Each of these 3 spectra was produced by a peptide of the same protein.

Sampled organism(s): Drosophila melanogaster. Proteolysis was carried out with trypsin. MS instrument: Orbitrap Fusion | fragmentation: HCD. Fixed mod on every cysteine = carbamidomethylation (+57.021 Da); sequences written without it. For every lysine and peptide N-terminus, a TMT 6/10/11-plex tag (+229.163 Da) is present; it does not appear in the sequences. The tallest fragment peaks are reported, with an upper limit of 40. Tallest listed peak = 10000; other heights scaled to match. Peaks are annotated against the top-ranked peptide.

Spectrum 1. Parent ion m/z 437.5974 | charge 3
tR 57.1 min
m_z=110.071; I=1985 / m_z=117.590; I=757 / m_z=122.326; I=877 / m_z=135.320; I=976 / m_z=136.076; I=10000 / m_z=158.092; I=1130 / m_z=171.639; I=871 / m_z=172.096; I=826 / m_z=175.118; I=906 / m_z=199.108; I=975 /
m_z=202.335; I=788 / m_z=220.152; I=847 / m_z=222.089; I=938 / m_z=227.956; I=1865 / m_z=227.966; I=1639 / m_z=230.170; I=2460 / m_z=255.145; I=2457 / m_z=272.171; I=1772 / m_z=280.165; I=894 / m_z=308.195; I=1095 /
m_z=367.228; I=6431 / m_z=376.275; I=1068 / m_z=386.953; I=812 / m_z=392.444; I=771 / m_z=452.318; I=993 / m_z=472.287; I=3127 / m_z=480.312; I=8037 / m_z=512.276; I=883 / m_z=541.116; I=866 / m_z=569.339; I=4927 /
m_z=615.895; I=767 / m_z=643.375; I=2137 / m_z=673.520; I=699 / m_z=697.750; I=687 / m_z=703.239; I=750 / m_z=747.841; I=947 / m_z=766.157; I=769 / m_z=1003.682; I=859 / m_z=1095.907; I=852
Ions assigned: 175.12 y1 +R, 272.17 y2 +P, 472.29 y4 +TV, 569.34 y5 +P, 367.23 b1 +H, 480.31 b2 +L, 643.38 b3 +Y, 158.09 y1-NH3, 255.15 y2-NH3, 452.32 a2, 199.11 int PT, 110.07 immonium H, 136.08 immonium Y, 230.17 intact tag
Best candidate: HLYVPTVPR
Confidence in the match: very strong

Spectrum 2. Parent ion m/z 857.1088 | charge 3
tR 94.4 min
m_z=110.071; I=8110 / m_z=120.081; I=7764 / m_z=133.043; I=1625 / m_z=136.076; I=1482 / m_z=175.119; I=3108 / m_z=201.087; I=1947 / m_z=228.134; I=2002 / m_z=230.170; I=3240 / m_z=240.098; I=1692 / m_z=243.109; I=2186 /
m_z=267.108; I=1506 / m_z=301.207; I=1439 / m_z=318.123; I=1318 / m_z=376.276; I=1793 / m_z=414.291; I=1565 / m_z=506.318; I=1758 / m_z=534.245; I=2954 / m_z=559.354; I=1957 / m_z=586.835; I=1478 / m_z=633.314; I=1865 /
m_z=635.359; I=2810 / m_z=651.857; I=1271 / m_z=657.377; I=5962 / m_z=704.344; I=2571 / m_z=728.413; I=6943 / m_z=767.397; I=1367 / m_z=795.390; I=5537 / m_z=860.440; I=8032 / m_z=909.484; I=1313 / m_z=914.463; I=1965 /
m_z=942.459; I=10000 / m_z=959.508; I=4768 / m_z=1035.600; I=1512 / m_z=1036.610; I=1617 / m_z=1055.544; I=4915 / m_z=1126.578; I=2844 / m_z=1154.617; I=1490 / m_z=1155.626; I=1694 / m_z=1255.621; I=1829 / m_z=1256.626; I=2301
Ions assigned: 175.12 y1 +R, 534.25 y5, 633.31 y6 +V, 704.34 y7 +A, 860.44 y9 +GV, 959.51 y10 +V, 506.32 b2 +YI, 635.36 b3 +E, 795.39 b4 +C, 942.46 b5 +F, 1055.54 b6 +I, 1126.58 b7 +A, 1255.62 b8 +E, 318.12 y2-NH3, 767.40 a4, 914.46 a5, 201.09 int AE, 228.13 int NL, 243.11 int QN, 120.08 immonium F, 133.04 immonium C(cam), 136.08 immonium Y, 230.17 intact tag, 1256.63 b8 M+1
Best candidate: YIECFIAEQNLVGVAVGAACR
Confidence in the match: very strong

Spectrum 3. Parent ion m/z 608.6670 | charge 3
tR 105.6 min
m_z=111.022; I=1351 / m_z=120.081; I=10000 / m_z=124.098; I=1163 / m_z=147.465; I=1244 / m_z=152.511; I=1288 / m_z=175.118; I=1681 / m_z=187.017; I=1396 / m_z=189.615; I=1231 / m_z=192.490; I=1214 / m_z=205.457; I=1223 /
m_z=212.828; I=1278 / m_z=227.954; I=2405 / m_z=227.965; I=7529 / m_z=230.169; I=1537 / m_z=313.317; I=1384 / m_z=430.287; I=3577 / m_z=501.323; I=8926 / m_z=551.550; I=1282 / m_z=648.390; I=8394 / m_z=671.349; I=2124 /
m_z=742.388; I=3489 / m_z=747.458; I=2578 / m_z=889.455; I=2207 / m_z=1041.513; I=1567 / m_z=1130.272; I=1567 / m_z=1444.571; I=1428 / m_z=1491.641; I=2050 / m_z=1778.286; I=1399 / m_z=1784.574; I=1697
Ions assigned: 175.12 y1 +R, 671.35 y5, 742.39 y6 +A, 889.46 y7 +F, 430.29 b2 +TV, 501.32 b3 +A, 648.39 b4 +F, 747.46 b5 +V, 120.08 immonium F, 230.17 intact tag
Best candidate: TVAFVSTFATFFTR
Confidence in the match: very strong

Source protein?
transketolase (Tkt, Q9VHN7).

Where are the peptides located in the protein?
YIECFIAEQNLVGVAVGAACR (363-383), TVAFVSTFATFFTR (386-399), HLYVPTVPR (590-598).

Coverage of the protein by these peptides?
7% coverage, from 44 of 626 residues.